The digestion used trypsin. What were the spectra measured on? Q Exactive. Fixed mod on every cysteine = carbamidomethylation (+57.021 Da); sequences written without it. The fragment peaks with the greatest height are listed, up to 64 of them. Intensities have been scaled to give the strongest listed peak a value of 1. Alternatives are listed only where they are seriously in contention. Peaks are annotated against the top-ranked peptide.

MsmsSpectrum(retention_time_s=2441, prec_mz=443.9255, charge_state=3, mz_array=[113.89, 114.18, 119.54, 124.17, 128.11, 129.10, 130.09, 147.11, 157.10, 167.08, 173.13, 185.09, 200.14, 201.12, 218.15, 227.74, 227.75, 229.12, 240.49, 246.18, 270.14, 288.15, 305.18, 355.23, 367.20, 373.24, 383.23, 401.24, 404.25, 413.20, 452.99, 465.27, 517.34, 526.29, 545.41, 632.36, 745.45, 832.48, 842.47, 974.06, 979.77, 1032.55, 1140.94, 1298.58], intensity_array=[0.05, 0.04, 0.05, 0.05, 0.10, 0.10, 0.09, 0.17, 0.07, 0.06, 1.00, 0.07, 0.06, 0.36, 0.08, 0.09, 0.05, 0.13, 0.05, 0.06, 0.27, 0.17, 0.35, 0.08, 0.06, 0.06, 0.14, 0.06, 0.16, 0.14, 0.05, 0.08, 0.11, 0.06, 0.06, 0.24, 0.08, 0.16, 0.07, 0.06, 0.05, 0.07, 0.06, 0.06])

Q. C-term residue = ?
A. Residue: lysine (K).

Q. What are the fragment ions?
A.
y1: 147.11
y2: 218.15
y3: 305.18
y4: 404.25
y5: 517.34
y6: 632.36
y7: 745.45
y8: 832.48
y9^2+: 465.27
b2: 201.12
b3: 288.15
b4: 401.24
y1-H2O: 129.10
y1-NH3: 130.09
y2-H2O: 200.14
b3-H2O: 270.14
b4-H2O: 383.23
a2: 173.13
a4: 373.24
internal PS-CO: 157.10
internal PS-H2O: 167.08
internal PS: 185.09
internal LD: 229.12
internal PSLD: 413.20
internal PSLDL: 526.29

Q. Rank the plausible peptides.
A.
* SISLPSLDLVSAK (prob. 99%)

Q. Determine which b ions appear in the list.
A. b2, b3 and b4.

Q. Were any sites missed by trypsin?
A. No missed cleavages.

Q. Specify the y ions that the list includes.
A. y1, y2, y3, y4, y5, y6, y7, y8 and y9.